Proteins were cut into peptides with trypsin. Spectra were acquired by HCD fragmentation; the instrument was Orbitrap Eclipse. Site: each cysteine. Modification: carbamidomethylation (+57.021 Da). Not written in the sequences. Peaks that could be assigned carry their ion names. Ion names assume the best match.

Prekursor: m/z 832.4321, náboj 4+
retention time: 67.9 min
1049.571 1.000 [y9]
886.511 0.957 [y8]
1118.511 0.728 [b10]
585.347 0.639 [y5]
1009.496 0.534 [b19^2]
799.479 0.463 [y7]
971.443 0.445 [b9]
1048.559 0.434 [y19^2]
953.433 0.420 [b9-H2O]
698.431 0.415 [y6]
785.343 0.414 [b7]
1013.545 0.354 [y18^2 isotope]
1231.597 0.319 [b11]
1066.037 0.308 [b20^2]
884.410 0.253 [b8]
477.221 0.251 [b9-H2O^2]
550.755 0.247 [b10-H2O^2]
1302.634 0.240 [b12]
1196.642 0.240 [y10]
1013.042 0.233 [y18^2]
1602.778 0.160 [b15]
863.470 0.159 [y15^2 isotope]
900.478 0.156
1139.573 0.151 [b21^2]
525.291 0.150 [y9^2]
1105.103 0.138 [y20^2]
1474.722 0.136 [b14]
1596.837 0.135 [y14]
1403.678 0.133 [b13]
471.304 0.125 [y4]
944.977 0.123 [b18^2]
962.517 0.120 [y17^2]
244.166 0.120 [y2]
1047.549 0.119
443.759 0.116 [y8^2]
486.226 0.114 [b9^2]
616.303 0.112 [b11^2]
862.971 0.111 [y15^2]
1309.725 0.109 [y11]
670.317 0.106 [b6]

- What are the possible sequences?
  * RPETADDVSFIATAQKSAELFYSTINARPK, 99%

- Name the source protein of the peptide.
  Caprin homolog (Capr, Q9I7D3), residues 252 to 281.

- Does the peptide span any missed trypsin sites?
  1; cleavage was missed after K16.

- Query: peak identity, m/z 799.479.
  That peak, m/z 799.479, is y7: the last 7 residues (TINARPK), charge 1+.

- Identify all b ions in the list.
  b6, b7, b8, b9, b10, b11, b12, b13, b14, b15, b18, b19, b20 and b21.